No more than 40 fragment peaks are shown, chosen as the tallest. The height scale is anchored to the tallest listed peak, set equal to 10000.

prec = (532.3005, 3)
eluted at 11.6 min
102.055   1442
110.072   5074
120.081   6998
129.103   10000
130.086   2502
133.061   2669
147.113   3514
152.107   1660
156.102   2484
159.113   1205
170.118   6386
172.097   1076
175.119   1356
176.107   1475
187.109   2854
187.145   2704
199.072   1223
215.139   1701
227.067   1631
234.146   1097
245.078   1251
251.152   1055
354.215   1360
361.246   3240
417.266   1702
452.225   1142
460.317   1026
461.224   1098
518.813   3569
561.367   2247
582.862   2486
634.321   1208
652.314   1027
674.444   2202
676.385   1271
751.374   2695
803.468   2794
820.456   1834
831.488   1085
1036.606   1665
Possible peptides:
* EDSVKPGAHLTVK(hib)K [probable, 90%]
PTMs: hydroxyisobutyrylation on K13; Theoretical neutral mass: 1593.8726 Da; Mass error: +4.4 ppm; Intensity explained: 48%; Bond coverage: 8 of 13; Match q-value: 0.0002; Precursor neutral mass: 1593.880 Da
Identified fragments: 102.06 a1 | 110.07 imm(H) | 129.10 y1-H2O | 130.09 y1-NH3 | 147.11 y1 | 227.07 b2-H2O | 245.08 b2 | 354.22 internal KPGA | 361.25 y2 | 452.23 b9-H2O²⁺ | 460.32 y3 | 461.22 b9²⁺ | 518.81 y9²⁺ | 561.37 y4 | 582.86 y10²⁺ | 674.44 y5 | 1036.61 y9

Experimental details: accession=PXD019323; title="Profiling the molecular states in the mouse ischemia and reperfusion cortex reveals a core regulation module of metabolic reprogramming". The sample was obtained from Mus musculus. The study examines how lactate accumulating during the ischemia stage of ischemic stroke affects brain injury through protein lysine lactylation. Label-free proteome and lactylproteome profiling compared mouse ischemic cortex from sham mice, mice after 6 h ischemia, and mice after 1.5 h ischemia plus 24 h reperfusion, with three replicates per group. Cleaved with trypsin. Instrument: Q Exactive Plus; fragmentation: HCD.